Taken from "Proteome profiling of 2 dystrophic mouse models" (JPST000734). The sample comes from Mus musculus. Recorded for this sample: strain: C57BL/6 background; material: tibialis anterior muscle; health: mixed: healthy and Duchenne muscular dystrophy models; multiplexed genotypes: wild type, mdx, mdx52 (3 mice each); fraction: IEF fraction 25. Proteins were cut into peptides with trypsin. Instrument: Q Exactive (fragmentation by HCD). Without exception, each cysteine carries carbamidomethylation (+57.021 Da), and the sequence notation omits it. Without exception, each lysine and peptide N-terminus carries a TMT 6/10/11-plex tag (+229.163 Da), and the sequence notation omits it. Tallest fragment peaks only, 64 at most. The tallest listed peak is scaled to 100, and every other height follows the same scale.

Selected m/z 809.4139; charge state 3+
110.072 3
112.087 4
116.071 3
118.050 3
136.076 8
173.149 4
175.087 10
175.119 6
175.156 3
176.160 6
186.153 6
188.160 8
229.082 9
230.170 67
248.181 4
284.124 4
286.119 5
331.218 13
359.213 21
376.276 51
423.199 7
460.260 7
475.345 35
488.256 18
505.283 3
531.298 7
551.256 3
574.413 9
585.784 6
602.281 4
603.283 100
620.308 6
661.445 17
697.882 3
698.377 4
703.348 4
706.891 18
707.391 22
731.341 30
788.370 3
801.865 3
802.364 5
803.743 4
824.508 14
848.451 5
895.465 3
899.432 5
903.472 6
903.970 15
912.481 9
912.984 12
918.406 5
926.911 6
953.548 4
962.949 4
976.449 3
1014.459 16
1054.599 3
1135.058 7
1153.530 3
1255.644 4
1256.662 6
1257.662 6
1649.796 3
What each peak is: y1 at 376.276 | y2 at 475.345 | y3 at 574.413 | y4 at 661.445 | y5 at 824.508 | y6 at 953.548 | y7 at 1054.599 | y8 at 1256.662 | y9++ at 706.891 | y12++ at 848.451 | y13++ at 912.481 | b1 at 359.213 | b2 at 488.256 | b3 at 603.283 | b4 at 731.341 | b6 at 899.432 | b7 at 1014.459 | b8++ at 585.784 | b11++ at 801.865 | b13++ at 926.911 | b14++ at 976.449 | y9-H2O++ at 697.882 | y9-NH3++ at 698.377 | y13-H2O++ at 903.472 | y13-NH3++ at 903.970 | b8-NH3 at 1153.530 | b13-NH3++ at 918.406 | a1 at 331.218 | a2 at 460.260 | a4 at 703.348 | prec-NH3+++ at 803.743 | PAD internal at 284.124 | immonium R-NH3 at 112.087 | immonium Y at 136.076 | whole tag at 230.170 | y9++ isotope at 707.391 | b11++ isotope at 802.364 | y13++ isotope at 912.984 | y8 isotope at 1257.662
Rank 1: EEDQPADRW[Oxidation]TEYSVVK, probability 0.90
Molecular formula: C101[13C]8H166N24[15N]2O36
Intensity explained: 82%
Cleavages seen: 14 of 15
Source protein: Titin (Ttn, A2ASS6)
Species: Mus musculus
Measured neutral mass: 2425.220 Da
Residues whose order the peaks leave open: P5-A6